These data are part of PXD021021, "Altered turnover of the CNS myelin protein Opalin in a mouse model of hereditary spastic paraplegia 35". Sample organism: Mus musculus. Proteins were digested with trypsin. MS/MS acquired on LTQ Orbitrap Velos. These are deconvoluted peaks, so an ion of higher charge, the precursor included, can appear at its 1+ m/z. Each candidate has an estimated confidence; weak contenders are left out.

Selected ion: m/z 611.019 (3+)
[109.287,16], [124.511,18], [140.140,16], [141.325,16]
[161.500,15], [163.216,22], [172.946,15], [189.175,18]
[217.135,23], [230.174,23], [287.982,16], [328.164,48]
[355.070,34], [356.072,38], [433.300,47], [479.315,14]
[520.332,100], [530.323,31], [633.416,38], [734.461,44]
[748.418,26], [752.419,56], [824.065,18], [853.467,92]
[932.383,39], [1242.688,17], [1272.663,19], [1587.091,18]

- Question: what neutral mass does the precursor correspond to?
  By the relation M = (m/z − 1.00728) × 3, M is 1830.035 Da.

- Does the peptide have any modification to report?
  Yes, list a TMT 6/10/11-plex tag on the N-terminus and a TMT 6/10/11-plex tag on K12.

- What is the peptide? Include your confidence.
  [+229.1629]-FVFETPFTLSGK[+229.1629] 99%

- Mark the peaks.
  y3 at 520.332, b5 at 853.467, b4 at 752.419, y2 at 433.300, y5 at 734.461, y4 at 633.416

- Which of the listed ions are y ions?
  y2, y3, y4 and y5.

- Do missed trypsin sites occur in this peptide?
  Count: 0.

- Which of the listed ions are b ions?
  b4 and b5.